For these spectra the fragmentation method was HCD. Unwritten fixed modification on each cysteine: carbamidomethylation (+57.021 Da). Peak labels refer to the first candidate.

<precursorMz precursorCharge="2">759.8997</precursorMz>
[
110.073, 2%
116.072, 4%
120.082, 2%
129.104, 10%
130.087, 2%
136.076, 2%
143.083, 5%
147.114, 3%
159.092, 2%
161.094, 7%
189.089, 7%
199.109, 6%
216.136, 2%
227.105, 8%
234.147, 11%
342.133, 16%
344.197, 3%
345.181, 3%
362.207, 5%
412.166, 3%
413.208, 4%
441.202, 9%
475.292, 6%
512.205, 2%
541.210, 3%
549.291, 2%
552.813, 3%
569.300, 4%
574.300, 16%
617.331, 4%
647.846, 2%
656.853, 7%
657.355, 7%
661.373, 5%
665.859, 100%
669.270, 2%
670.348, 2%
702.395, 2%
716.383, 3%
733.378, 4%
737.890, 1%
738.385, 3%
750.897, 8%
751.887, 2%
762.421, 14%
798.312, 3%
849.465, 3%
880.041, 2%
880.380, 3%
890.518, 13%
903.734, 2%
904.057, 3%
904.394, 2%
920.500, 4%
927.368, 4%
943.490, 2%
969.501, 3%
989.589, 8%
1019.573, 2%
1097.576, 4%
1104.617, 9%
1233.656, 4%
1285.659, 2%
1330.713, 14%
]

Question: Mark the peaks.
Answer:
y1 147.114
y2 234.147
y3 362.207
y4 475.292
y5 661.373
y6 762.421
y7 890.518
y8 989.589
y9 1104.617
y9++ 552.813
y10 1233.656
y10++ 617.331
y11 1330.713
y11++ 665.859
y12++ 716.383
b2 189.089
b11 1285.659
y1-H2O 129.104
y1-NH3 130.087
y2-H2O 216.136
y3-H2O 344.197
y3-NH3 345.181
y11-H2O++ 656.853
b5-H2O 512.205
a2 161.094
p-H2O++ 750.897
TP internal 199.109
PE internal 227.105
PED internal 342.133
PEDV internal 441.202
PEDVK internal 569.300
PEDVKT internal 670.348
immonium W 159.092
y11-H2O++ iso1 657.355

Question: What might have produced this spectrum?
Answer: STPEDVKTWLQSK (99%)

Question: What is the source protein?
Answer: Epidermal growth factor receptor kinase substrate 8 (EPS8, Q12929), residues 725 to 737.